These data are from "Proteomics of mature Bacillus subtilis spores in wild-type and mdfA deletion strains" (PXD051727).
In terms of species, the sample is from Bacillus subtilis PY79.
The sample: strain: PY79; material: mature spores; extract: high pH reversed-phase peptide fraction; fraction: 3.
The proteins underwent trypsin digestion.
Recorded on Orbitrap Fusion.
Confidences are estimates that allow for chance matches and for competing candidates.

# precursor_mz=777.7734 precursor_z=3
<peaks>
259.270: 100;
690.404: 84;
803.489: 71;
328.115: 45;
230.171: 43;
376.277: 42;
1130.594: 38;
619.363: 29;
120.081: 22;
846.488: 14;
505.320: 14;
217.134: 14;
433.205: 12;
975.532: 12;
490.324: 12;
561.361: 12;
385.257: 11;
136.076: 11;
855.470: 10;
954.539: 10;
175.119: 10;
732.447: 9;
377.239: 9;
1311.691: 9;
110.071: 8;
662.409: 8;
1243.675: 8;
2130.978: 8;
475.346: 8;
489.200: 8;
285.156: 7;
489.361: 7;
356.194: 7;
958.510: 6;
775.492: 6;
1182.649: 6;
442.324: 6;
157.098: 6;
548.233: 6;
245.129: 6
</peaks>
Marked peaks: y1 +K[TMT6plex] 376.277 | y2 +E 505.320 | y3 +N 619.363 | y4 +L 732.447 | y5 +N 846.488 | y6 +E 975.532 | b1 +[TMT6plex]-F 377.239 | b2 +I 490.324 | b3 +A 561.361 | b4 +E 690.404 | b5 +I 803.489 | b8 +PDD 1130.594 | b9 +L 1243.675 | y6-NH3 958.510 | a4 662.409 | a5 775.492 | PDD internal 328.115 | F immonium 120.081 | tag ion 230.171
Shortlist: {"[TMT6plex]-FIAEIPDDLLENLNEK[TMT6plex]": "probable"}
Modified residues: a TMT 6/10/11-plex tag on the N-terminus and a TMT 6/10/11-plex tag on K16 | Elemental formula: C100[13C]8H173N21[15N]2O33 | Precursor mass error: +8.9 ppm | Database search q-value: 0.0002 | Precursor neutral mass: 2330.298 Da